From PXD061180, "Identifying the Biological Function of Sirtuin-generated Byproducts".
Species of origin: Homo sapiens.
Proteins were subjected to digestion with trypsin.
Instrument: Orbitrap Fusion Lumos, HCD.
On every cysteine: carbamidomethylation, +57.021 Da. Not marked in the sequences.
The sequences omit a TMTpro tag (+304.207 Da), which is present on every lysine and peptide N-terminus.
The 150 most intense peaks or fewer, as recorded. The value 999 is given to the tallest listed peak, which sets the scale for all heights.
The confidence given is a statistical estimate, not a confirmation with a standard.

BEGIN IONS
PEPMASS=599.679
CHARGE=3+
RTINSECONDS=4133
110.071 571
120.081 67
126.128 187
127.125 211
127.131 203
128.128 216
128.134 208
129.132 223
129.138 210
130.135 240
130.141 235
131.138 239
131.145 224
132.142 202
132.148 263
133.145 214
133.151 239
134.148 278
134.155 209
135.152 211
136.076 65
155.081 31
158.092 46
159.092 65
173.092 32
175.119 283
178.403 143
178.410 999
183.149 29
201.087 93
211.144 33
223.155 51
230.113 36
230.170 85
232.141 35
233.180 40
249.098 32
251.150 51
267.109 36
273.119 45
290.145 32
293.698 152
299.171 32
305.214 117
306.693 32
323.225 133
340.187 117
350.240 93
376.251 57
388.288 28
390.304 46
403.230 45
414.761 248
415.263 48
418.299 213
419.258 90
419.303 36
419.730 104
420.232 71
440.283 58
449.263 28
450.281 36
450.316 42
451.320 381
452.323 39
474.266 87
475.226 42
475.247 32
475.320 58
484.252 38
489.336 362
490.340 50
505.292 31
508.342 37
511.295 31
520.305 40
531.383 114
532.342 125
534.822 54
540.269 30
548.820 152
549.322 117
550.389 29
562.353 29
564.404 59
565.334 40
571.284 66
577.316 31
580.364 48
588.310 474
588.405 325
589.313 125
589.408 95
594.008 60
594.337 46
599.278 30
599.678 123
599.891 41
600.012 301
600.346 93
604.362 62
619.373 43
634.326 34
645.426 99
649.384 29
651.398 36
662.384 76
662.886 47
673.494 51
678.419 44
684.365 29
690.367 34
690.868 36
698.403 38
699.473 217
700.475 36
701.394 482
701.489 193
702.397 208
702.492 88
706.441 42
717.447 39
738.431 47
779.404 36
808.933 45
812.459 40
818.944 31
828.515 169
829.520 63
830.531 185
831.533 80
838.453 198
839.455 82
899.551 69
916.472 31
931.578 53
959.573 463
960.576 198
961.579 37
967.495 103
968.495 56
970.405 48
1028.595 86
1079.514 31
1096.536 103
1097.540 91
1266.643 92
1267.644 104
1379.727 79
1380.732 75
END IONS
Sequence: LLGLEEHLNALDR - 99%
Modifications: only the fixed ones
Calculated mass: 1796.0117 Da
Cleavages seen: 12 of 12
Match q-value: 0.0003
Organism: Homo sapiens
Precursor neutral mass: 1796.015 Da
Specificity: one end was not made by the enzyme
Order taken from the database: none
Ions assigned:
- y1, 175.119
- y2, 290.145
- y3, 403.230
- y4, 474.266
- y5, 588.310
- y6, 701.394
- y7, 838.453
- y7^2, 419.730
- y8, 967.495
- y8^2, 484.252
- y9, 1096.536
- y11, 1266.643
- y12, 1379.727
- y12^2, 690.367
- b1, 418.299
- b2, 531.383
- b3, 588.405
- b4, 701.489
- b5, 830.531
- b6, 959.573
- b7^2, 548.820
- b9^2, 662.384
- y1-NH3, 158.092
- y2-NH3, 273.119
- y5-NH3, 571.284
- y6-NH3, 684.365
- y8-H2O^2, 475.247
- y9-NH3, 1079.514
- a1, 390.304
- a4, 673.494
- a6, 931.578
- precursor-NH3^3, 594.008
- precursor^3, 599.678
- internal HL-CO, 223.155
- internal EH-H2O, 249.098
- internal HL, 251.150
- internal EH, 267.109
- internal LNA, 299.171
- immonium H, 110.071
- intact tag, 305.214
- tag reporter, 126.128
- tag reporter, 127.125
- tag reporter, 127.131
- tag reporter, 128.128
- tag reporter, 128.134
- tag reporter, 129.132
- tag reporter, 129.138
- tag reporter, 130.135
- tag reporter, 130.141
- tag reporter, 131.138
- tag reporter, 131.145
- tag reporter, 132.142
- tag reporter, 132.148
- tag reporter, 133.145
- tag reporter, 133.151
- tag reporter, 134.148
- tag reporter, 134.155
- tag reporter, 135.152
- b1 iso1, 419.303
- y7^2 iso1, 420.232
- b7^2 iso1, 549.322
- y5 iso1, 589.313
- b3 iso1, 589.408
- b9^2 iso1, 662.886
- y12^2 iso1, 690.868
- y6 iso1, 702.397
- b4 iso1, 702.492
- b5 iso1, 831.533
- y7 iso1, 839.455
- b6 iso1, 960.576
- b6 iso2, 961.579
- y8 iso1, 968.495
- y9 iso1, 1097.540
- y11 iso1, 1267.644
- y12 iso1, 1380.732